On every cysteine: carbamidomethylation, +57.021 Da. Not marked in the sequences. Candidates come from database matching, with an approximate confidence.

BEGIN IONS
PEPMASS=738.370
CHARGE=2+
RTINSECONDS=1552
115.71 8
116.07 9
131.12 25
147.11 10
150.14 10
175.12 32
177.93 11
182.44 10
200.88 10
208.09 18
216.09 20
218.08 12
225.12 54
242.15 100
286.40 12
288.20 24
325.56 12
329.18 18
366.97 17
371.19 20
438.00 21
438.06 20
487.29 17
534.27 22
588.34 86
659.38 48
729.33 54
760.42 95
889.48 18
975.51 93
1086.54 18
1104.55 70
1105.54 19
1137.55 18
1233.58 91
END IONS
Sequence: LQEESQTATAQLR with an M+1 precursor
Probability correct: 0.90
Runners-up: n/a
Elemental formula: C60H103N19O24
Matched intensity: 60%
Observed mass: 1474.725 Da (M+1 peak)
Order taken from the database: L1-Q2, S5-Q6, A10-Q11
Interpreted peaks: 175.12 (y1), 216.09 (int SQ), 225.12 (b2-NH3), 242.15 (b2), 288.20 (y2), 371.19 (b3), 487.29 (y4), 588.34 (y5), 659.38 (y6), 760.42 (y7), 975.51 (y9), 1086.54 (y10-H2O), 1104.55 (y10)

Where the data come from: The sample analysed here came from Homo sapiens. The digest was prepared with trypsin. How were the ions fragmented? By HCD.